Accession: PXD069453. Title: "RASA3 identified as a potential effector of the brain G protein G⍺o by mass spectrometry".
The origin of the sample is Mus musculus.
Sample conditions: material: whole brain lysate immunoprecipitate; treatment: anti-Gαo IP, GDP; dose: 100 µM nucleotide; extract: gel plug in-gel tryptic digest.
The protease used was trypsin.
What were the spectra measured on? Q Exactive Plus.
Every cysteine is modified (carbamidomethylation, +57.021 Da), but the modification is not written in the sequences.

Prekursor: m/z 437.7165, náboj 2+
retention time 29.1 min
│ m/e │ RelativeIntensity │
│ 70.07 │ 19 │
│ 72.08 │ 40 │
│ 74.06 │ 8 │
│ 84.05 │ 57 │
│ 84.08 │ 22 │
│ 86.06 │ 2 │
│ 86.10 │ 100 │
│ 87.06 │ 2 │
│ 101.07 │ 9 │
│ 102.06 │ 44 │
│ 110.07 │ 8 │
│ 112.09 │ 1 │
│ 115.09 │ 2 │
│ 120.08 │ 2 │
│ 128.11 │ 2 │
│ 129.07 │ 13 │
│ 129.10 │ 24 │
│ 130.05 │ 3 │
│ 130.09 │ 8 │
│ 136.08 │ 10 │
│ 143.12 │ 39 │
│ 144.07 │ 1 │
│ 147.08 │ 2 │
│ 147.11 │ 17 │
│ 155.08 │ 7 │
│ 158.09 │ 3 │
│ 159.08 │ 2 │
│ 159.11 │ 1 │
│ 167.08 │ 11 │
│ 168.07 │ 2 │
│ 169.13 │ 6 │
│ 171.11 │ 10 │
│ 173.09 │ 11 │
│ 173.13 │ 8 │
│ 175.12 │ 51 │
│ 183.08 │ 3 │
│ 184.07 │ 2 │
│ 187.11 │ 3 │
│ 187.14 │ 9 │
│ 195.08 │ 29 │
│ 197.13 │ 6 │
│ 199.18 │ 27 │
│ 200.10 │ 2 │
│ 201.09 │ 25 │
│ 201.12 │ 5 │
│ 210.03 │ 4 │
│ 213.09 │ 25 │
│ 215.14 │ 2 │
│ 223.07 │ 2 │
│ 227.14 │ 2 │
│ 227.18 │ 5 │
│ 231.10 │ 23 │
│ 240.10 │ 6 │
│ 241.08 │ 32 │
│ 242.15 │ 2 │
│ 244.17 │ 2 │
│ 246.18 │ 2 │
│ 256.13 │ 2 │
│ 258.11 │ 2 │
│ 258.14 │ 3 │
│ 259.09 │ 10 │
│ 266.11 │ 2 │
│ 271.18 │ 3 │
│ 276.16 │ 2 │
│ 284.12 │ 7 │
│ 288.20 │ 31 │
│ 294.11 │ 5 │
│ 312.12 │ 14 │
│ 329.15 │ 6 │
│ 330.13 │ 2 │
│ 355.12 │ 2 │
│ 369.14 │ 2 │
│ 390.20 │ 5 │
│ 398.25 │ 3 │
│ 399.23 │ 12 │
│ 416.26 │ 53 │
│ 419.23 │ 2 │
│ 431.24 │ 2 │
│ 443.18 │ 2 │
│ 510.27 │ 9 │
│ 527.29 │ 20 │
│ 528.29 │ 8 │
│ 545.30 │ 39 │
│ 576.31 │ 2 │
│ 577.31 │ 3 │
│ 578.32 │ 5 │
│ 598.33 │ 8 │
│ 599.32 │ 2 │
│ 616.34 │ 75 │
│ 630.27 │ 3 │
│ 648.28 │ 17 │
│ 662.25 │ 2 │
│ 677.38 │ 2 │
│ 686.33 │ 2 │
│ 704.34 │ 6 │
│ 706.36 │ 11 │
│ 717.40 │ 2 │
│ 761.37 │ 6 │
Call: EEAEQIR
Estimated probability: 95%
Modifications: none; Formula: C35H59N11O15; Precursor mass error: -0.9 ppm; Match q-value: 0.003
Assigned peaks:
175.12 → y1
288.20 → y2
416.26 → y3
545.30 → y4
616.34 → y5
259.09 → b2
330.13 → b3
158.09 → y1-NH3
271.18 → y2-NH3
398.25 → y3-H2O
399.23 → y3-NH3
527.29 → y4-H2O
598.33 → y5-H2O
599.32 → y5-NH3
241.08 → b2-H2O
312.12 → b3-H2O
102.06 → a1
231.10 → a2
173.09 → int EA-CO
183.08 → int EA-H2O
201.09 → int EA
240.10 → int EQ-H2O
242.15 → int QI
258.11 → int EQ
329.15 → int AEQ
84.05 → imm(E-H2O)
86.10 → imm(L/I)
101.07 → imm(Q)
112.09 → imm(R-NH3)